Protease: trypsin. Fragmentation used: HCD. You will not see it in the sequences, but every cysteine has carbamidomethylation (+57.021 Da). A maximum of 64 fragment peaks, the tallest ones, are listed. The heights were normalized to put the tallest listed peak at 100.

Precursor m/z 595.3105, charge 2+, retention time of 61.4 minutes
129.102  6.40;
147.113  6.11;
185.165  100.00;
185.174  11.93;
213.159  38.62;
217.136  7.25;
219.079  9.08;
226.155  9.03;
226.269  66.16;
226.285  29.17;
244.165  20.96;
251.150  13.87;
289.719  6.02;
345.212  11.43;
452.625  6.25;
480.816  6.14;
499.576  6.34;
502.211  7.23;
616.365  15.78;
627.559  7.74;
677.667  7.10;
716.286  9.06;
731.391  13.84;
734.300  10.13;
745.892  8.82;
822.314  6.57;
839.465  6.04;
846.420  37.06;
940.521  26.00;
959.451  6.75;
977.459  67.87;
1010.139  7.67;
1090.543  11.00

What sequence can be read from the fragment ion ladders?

Precursor m/z 595.3105 at 2+ works out to 1188.606 Da neutral mass.

y ladder as read from the C-terminus, with water plus a proton (19.018) as the base:
y1 147.113: +128.095 = K
y2 244.165: +97.052 = P
y3 345.212: +101.047 = T
y(n) 616.365: +271.153 = a gap, not read here
y(n) 731.391: +115.026 = D
y(n) 846.420: +115.029 = D
y(n) 977.459: +131.039 = M
y(n) 1090.543: +113.084 = L/I
Intact peptide (MH+) less the final y ion: 99.07 = V

From these steps alone: VLMDD{271.153}TPK. L is written for L/I.

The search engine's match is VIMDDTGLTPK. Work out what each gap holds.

TGL accounts for the 271.153 gap (calc. 271.153).
Calculated mass 1188.606 Da; observed 1188.606 Da.

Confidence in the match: 99%
Marked peaks: y_1 (147.113), y_2 (244.165), y_3 (345.212), y_6 (616.365), y_7 (731.391), y_8 (846.420), y_9 (977.459), y_10 (1090.543), b_2 (213.159), y_1-H2O (129.102), y_2-H2O (226.155), y_9-H2O (959.451), a_2 (185.165)